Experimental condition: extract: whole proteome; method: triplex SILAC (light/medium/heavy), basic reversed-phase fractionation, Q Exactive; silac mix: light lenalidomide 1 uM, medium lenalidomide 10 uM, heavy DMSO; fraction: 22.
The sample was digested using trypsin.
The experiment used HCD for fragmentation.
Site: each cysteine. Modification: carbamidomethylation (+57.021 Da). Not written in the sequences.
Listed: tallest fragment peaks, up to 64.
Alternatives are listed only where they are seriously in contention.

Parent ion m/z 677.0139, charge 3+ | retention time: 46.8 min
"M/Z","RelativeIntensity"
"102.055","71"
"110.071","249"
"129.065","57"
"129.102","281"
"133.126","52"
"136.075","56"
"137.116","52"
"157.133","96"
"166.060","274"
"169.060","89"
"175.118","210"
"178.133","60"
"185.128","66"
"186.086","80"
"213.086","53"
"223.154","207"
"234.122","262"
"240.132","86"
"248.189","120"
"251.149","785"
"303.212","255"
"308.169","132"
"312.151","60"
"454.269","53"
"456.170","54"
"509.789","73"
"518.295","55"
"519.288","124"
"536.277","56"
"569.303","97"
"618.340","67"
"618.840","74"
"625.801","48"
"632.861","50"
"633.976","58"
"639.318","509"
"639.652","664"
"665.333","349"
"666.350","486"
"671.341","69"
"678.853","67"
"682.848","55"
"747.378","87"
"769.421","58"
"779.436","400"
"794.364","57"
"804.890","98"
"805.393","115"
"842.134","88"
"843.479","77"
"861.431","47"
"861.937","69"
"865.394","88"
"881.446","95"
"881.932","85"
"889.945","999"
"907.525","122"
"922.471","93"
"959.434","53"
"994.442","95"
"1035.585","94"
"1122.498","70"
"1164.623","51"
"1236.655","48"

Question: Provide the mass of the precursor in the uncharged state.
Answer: The value is 2028.020 Da, the product of (m/z − 1.00728) and 3.

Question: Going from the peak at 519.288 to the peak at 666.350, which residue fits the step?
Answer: Delta = 147.062; match: phenylalanine (F) (residue mass 147.068).

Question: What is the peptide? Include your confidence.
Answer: LHGLDEEAEQKLFSEKR [0.99]

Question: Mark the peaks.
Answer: 889.945 [y15++], 251.149 [b2], 639.652 [y16+++ 13C], 639.318 [y16+++], 666.350 [y5], 779.436 [y6], 303.212 [y2], 110.071 [imm H], 175.118 [y1], 223.154 [a2], 308.169 [b3], 519.288 [y4], 907.525 [y7], 805.393 [y13++ 13C], 804.890 [y13++], 994.442 [b9], 1035.585 [y8], 865.394 [b8], 747.378 [y12++], 618.840 [y10++ 13C], 509.789 [y8-NH3++], 102.055 [imm E], 1122.498 [b10], 861.937 [y14++ 13C], 671.341 [precursor-NH3+++], 618.340 [y10++], 794.364 [b7], 536.277 [b5], 518.295 [y8++], 454.269 [y7++], 1164.623 [y9], 625.801 [b11++], 861.431 [y14++]